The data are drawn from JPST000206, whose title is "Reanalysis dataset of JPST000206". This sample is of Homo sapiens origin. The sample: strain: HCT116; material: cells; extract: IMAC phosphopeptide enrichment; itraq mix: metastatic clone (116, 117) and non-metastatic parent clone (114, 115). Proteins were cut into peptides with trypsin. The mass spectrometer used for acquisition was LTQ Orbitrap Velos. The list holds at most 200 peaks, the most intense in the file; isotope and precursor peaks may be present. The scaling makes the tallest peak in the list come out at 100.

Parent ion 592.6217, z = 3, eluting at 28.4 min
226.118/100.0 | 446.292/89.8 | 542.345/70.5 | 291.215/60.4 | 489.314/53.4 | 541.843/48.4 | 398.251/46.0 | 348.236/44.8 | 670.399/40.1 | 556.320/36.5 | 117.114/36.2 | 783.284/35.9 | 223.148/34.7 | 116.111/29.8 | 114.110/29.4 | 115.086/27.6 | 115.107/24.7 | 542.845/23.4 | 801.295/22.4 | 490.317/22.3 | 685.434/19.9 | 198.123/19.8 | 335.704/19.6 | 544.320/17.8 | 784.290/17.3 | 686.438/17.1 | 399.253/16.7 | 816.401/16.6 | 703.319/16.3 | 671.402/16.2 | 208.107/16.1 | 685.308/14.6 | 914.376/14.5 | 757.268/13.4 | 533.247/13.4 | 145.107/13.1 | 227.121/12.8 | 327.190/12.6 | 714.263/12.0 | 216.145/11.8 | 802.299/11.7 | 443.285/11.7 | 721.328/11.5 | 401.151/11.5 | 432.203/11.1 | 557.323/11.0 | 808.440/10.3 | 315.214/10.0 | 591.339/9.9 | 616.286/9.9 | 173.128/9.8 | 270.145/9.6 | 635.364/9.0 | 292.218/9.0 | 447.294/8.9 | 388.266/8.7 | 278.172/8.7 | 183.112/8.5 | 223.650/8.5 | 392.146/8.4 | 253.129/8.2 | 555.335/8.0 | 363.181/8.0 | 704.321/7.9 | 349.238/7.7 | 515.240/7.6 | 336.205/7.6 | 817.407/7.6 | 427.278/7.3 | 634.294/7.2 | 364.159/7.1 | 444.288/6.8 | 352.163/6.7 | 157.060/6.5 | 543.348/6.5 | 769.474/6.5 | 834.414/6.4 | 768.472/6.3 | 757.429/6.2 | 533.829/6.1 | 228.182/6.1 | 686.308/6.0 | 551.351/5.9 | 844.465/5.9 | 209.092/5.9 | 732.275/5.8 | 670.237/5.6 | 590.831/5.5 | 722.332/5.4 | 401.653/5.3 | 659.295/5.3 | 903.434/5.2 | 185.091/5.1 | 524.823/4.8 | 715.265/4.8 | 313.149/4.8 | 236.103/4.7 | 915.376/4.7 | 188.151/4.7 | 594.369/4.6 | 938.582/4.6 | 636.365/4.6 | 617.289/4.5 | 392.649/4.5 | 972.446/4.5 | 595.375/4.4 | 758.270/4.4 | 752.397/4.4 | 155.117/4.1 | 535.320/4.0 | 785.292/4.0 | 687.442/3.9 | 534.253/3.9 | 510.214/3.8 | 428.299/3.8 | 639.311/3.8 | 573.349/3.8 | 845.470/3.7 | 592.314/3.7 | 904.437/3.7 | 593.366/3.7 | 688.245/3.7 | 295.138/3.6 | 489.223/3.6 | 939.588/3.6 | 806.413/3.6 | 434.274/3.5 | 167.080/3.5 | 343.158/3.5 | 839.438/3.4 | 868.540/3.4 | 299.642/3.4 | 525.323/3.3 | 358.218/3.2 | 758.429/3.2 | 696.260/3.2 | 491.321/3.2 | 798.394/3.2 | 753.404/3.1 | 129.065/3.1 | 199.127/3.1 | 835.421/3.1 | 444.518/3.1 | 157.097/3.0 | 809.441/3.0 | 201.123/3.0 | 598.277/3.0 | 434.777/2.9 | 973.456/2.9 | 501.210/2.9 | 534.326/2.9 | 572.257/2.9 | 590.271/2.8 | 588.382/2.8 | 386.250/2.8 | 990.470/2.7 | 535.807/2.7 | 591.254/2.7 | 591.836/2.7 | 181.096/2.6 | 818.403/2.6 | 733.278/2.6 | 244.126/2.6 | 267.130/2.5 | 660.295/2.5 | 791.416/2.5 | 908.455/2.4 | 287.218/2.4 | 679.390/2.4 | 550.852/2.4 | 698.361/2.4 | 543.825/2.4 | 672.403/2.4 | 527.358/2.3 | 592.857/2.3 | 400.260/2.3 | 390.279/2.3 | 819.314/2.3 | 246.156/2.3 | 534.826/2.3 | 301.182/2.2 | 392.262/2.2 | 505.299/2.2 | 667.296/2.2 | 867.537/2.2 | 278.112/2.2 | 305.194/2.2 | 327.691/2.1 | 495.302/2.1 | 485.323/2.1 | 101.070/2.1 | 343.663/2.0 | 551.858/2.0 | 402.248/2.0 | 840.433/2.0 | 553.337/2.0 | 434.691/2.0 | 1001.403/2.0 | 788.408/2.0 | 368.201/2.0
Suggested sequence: [iTRAQ4plex]-AM[Oxidation]S[Phospho]TTSISSPQPGK[iTRAQ4plex]
Chance of being right: 90%
Alternatives: [iTRAQ4plex]-AM[Oxidation]ST[Phospho]TSISSPQPGK[iTRAQ4plex] - 10%
The fragments leave the site open.
Modified residues: an iTRAQ 4-plex tag on the N-terminus, oxidation on M2, phosphorylation on S3 and an iTRAQ 4-plex tag on K14 | Error: +0.9 ppm | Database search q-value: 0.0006 | Source protein: Drebrin-like protein (DBNL, Q9UJU6) | Location: 267-280 | Species: Homo sapiens | Residues the ladder does not order: S3-T5
What each peak is (best match): 101.070 -> immonium Q, 114.110 -> reporter ion, 115.107 -> reporter ion, 116.111 -> reporter ion, 117.114 -> reporter ion, 188.151 -> a1, 216.145 -> b1, 223.148 -> y3²⁺, 223.650 -> y3²⁺+i, 291.215 -> y1, 292.218 -> y1+i, 295.138 -> int SPQ-H2O, 313.149 -> int SPQ, 327.190 -> y5-NH3²⁺, 327.691 -> y5-NH3²⁺+i, 335.704 -> y5²⁺, 336.205 -> y5²⁺+i, 348.236 -> y2, 349.238 -> y2+i, 363.181 -> b2, 427.278 -> y3-H2O, 432.203 -> b3-H3PO4, 533.247 -> b4-H3PO4, 534.253 -> b4-H3PO4+i, 555.335 -> y4-H2O, 556.320 -> y4-NH3, 557.323 -> y4-NH3+i, 573.349 -> y4, 634.294 -> b5-H3PO4, 670.399 -> y5, 671.402 -> y5+i, 672.403 -> y5+2i, 714.263 -> b5-H2O, 715.265 -> b5-H2O+i, 721.328 -> b6-H3PO4, 722.332 -> b6-H3PO4+i, 732.275 -> b5, 733.278 -> b5+i, 757.429 -> y6, 758.429 -> y6+i, 801.295 -> b6-H2O, 802.299 -> b6-H2O+i, 819.314 -> b6, 834.414 -> b7-H3PO4, 835.421 -> b7-H3PO4+i, 844.465 -> y7, 845.470 -> y7+i, 914.376 -> b7-H2O, 915.376 -> b7-H2O+i, 1001.403 -> b8-H2O